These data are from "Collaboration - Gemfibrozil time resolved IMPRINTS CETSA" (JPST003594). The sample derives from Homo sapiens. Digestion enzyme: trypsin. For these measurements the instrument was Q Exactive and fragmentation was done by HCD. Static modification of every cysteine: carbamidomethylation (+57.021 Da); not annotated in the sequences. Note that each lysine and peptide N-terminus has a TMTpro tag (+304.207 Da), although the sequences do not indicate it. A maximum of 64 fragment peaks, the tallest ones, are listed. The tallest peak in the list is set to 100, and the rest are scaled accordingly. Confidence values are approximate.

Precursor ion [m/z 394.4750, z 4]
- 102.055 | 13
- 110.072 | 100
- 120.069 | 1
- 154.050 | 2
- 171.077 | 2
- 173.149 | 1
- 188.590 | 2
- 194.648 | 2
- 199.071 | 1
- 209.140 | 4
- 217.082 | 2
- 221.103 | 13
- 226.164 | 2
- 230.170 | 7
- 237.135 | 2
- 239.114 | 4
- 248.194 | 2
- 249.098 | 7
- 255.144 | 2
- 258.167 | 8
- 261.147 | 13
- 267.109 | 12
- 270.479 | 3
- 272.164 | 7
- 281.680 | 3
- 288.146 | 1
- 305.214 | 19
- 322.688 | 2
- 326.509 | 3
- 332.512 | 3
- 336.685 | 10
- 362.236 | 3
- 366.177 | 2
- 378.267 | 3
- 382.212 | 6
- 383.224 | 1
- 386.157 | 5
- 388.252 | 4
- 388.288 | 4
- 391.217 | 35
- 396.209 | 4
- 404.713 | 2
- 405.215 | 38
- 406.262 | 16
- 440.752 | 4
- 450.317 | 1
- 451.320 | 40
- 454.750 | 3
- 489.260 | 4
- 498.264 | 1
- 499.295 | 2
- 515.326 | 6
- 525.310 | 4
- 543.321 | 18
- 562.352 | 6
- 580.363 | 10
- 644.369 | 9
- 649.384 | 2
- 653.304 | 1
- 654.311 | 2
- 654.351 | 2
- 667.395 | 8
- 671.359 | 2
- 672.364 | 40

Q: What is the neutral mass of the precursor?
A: It is 1573.871 Da, since (m/z − 1.00728) × 4 gives that value.

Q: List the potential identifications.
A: THEHVSEK, 0.99

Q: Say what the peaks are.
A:
E immonium	102.055
H immonium	110.072
internal SE-H2O	199.071
internal HV-CO	209.140
internal SE	217.082
y1(2+)	226.164
internal HV	237.135
internal HE-CO	239.114
internal HE-H2O	249.098
internal HE	267.109
b4(3+)	270.479
b2(2+)	272.164
y2-H2O(2+)	281.680
intact tag	305.214
b6(3+)	332.512
b3(2+)	336.685
internal EHV	366.177
a1	378.267
b4-H2O(2+)	396.209
b4(2+)	405.215
b1	406.262
y1	451.320
b5(2+)	454.750
b6-H2O(2+)	489.260
b6(2+)	498.264
a2	515.326
b2-H2O	525.310
b2	543.321
y2-H2O	562.352
y2	580.363
a3	644.369
y3-H2O	649.384
b3-H2O	654.351
y3	667.395
b3	672.364

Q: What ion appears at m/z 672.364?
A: m/z 672.364 is due to b3, that is, the first 3 residues (THE), charge 1+.

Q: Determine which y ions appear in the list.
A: y1, y2 and y3.

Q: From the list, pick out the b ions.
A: b1, b2, b3, b4, b5 and b6.